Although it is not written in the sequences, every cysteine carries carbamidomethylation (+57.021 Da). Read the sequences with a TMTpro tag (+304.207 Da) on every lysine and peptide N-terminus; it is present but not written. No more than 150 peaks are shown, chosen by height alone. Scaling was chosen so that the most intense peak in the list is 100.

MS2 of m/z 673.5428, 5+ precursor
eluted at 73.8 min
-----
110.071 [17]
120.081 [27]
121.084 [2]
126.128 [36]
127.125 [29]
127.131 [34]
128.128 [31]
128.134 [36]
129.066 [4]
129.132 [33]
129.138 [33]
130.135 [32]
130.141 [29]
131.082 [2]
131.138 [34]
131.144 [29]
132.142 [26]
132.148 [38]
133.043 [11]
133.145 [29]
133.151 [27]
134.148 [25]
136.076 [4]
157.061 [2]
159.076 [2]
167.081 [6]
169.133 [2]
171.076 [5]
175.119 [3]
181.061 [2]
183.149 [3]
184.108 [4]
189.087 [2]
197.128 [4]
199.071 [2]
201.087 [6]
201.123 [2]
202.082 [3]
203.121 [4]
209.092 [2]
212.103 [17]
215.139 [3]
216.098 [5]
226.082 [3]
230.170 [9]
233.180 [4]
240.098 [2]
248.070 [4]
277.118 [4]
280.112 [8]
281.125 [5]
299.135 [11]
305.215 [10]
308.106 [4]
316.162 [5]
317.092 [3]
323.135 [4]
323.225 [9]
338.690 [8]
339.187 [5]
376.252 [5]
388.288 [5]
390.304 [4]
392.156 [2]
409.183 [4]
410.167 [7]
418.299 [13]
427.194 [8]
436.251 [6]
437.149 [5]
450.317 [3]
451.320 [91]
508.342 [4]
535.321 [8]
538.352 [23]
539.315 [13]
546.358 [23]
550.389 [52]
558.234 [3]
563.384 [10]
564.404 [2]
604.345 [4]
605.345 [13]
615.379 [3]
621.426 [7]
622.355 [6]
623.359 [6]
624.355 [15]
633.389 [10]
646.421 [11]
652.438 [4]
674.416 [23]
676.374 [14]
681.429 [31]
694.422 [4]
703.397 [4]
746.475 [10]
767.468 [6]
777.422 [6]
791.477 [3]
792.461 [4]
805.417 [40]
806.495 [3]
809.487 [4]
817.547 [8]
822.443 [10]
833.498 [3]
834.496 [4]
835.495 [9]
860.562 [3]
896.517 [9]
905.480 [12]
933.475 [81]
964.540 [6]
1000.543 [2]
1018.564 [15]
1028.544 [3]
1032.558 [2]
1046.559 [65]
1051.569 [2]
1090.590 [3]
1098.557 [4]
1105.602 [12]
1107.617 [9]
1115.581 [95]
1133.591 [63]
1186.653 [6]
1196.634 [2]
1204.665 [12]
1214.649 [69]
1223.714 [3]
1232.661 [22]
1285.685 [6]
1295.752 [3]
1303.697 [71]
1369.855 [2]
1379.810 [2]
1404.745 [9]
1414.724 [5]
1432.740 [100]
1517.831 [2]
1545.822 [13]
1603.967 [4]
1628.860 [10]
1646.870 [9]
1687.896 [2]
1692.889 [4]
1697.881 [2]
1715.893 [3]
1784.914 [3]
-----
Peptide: AYHEQLSVAEITSSCFEPNSQMVK (confident)
Modifications: only the fixed ones
Elemental formula: C134[13C]14H233N33[15N]4O47S2
Intensity explained: 80%
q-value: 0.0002
Precursor neutral mass: 3362.678 Da
Order taken from the database: S13-E17, P18-N19
Ions assigned:
  110.07 H immonium
  120.08 F immonium
  121.08 F immonium 13C
  126.13 reporter
  127.13 reporter
  127.13 reporter
  128.13 reporter
  128.13 reporter
  129.13 reporter
  129.14 reporter
  130.14 reporter
  130.14 reporter
  131.14 reporter
  131.14 reporter
  132.14 reporter
  132.15 reporter
  133.04 C(cam) immonium
  133.15 reporter
  133.15 reporter
  134.15 reporter
  136.08 Y immonium
  171.08 internal TS-18
  184.11 internal PN-28
  189.09 internal TS
  197.13 internal IT-18
  201.09 internal AE
  201.12 internal LS
  202.08 internal NS
  212.10 internal PN
  215.14 internal IT
  216.10 internal SQ
  248.07 internal SC
  277.12 internal FE
  280.11 internal CF-28
  281.13 internal PNS-18
  299.14 internal PNS
  305.22 whole tag
  308.11 internal CF
  338.69 b3^2+
  376.25 b1
  427.19 internal PNSQ
  437.15 internal CFE
  451.32 y1
  539.32 b2
  550.39 y2
  558.23 internal YHEQ
  676.37 b3
  681.43 y3
  777.42 a4
  791.48 y4-18
  792.46 y4-17
  805.42 b4
  809.49 y4
  896.52 y5
  905.48 a5
  933.48 b5
  1018.56 a6
  1028.54 b6-18
  1046.56 b6
  1090.59 y7-17
  1105.60 a7
  1107.62 y7
  1115.58 b7-18
  1133.59 b7
  1204.67 a8
  1214.65 b8-18
  1232.66 b8
  1285.69 b9-18
  1303.70 b9
  1404.75 a10
  1414.72 b10-18
  1432.74 b10
  1517.83 a11
  1545.82 b11
  1628.86 b12-18
  1646.87 b12
  1715.89 b13-18

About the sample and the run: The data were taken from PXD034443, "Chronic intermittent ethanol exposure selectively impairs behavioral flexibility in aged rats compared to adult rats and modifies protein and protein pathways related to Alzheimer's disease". Source species: Rattus norvegicus. The sample: material: hippocampus; time: young adult (8 weeks old at start); tmt mix: ethanol gavage and water gavage rats; fraction: 23. enzyme=trypsin. Acquisition instrument: Q Exactive HF.